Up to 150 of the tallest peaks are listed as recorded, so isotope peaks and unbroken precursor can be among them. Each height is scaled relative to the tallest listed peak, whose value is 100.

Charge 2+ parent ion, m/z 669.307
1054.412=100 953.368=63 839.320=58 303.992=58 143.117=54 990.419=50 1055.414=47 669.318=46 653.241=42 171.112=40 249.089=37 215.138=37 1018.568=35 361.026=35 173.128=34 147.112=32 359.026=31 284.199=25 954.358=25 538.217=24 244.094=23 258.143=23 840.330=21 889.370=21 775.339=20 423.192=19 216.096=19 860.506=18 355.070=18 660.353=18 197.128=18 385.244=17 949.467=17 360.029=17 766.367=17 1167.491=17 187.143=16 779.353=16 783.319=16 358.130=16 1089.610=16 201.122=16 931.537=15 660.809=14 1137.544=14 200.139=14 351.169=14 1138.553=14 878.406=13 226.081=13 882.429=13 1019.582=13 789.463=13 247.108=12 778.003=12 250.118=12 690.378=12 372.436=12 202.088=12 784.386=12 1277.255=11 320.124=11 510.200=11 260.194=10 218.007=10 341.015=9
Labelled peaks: 147.112 y1 +K, 423.192 y3 +M(ox)E, 538.217 y4 +D, 653.241 y5 +D, 839.320 y6 +W, 953.368 y7 +N, 1054.412 y8 +T, 1167.491 y9 +I, 171.112 b2 +GI, 284.199 b3 +I, 385.244 b4 +T, 258.143 y2-H2O, 889.370 y7-CH4SO, 990.419 y8-CH4SO, 143.117 a2, 840.330 y6 iso1, 1055.414 y8 iso1
Best candidate: GIITNWDDM(ox)EK
How sure: 0.99
Also possible: none close
Formula: C57H88N14O21S
Monoisotopic mass: 1336.5969 Da
Bonds covered: 8 of 10
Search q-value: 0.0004
Neutral mass: 1336.599 Da
Termini: one end was not made by the enzyme
Residues whose order the peaks leave open: G1-I2, M9-E10

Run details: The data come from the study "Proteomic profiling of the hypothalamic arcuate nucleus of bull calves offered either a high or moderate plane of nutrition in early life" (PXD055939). Sampled organism(s): Bos taurus. Sample conditions: material: hypothalamic arcuate nucleus. Digested with trypsin. Fragmentation: HCD; instrument: Q Exactive HF.